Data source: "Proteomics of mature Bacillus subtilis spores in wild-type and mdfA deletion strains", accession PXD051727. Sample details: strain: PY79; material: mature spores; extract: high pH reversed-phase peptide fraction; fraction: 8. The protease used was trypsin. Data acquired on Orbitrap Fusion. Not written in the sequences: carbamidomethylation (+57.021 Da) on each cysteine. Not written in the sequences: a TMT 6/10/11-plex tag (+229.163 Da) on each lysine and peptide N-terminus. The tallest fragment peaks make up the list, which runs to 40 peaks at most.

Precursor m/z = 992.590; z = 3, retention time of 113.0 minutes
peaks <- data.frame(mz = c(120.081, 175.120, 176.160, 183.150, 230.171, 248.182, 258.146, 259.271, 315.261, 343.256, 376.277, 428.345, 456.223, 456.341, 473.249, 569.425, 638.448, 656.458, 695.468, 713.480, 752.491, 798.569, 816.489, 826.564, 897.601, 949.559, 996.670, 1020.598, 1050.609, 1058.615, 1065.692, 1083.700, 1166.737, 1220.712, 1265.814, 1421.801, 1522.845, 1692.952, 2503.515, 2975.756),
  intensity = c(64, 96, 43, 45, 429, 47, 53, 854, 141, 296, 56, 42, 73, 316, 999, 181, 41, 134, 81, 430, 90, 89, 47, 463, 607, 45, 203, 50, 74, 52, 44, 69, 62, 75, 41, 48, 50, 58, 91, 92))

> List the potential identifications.
LLLSGLAVSTVGITSYLLKDPSNR
Posterior probability: 0.99

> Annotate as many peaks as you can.
y4 = 473.249 | b7 = 897.601 | b6 = 826.564 | b5 = 713.480 | tag ion = 230.171 | b2 = 456.341 | b1 = 343.256 | b8 = 996.670 | b3 = 569.425 | a1 = 315.261 | b4 = 656.458 | y1 = 175.120 | precursor = 2975.756 | b20 = 2503.515 | a6 = 798.569 | b5-H2O = 695.468 | y4-NH3 = 456.223 | b9 = 1083.700 | b10-H2O = 1166.737 | y13 = 1692.952 | internal-LSG = 258.146 | y7 = 1058.615 | y11 = 1522.845 | y10 = 1421.801 | b9-H2O = 1065.692 | a2 = 428.345 | b4-H2O = 638.448 | b11-H2O = 1265.814

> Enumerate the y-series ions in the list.
y1, y4, y7, y10, y11 and y13.

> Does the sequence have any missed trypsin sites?
Yes, 1: after K19.

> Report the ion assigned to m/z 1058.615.
Ion y7 is the peak at m/z 1058.615: the last 7 residues (LKDPSNR), charge 1+.